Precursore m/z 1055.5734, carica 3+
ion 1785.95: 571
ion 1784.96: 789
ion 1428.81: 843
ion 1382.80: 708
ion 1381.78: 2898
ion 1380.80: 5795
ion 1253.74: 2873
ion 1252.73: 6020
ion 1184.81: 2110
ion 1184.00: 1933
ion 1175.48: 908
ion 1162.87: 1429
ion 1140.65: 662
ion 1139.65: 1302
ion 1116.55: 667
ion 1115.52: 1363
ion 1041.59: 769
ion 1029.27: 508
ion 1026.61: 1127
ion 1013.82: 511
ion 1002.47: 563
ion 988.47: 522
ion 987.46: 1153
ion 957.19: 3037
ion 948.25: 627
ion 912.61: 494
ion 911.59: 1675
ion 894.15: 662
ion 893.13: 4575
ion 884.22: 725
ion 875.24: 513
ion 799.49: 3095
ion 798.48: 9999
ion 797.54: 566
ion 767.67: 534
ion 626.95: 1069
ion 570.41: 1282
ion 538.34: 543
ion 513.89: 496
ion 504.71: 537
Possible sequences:
1. (+304.21)-ATFSDSLLIQPTSAGSTDR(+0.98)LPYSK(+304.21) (0.35)
Measured neutral mass: 3163.698 Da
Annotated peaks: b7^2 = 513.89, y2 = 538.34, b8^2 = 570.41, b9^2 = 626.95, y4 = 798.48, y4 isotope = 799.49, y14-H2O^2 = 884.22, y14^2 = 893.13, y5 = 911.59, y5 isotope = 912.61, y15-H2O^2 = 948.25, y15^2 = 957.19, y16^2 = 1013.82, b7 = 1026.61, b8 = 1139.65, b8 isotope = 1140.65, b20-H2O^2 or b20-NH3^2 = 1175.48, b20^2 = 1184.00, b9 = 1252.73, b9 isotope = 1253.74, b10 = 1380.80, b10 isotope = 1381.78, y10 = 1428.81, y14 = 1784.96, y14 isotope = 1785.95

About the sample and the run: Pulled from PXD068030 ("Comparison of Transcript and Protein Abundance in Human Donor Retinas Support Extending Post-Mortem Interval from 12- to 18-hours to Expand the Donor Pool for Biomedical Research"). Organism: Homo sapiens. Recorded for this sample: material: retina (macular punch inferior to fovea); mixed in multiplex: post-mortem interval 12 h and 18 h, 7 donors; fraction: high pH fraction 30% acetonitrile. Digestion protease: trypsin. Fragmentation: CID; instrument: Orbitrap Eclipse. Expect fragment mass errors of up to 0.5 m/z.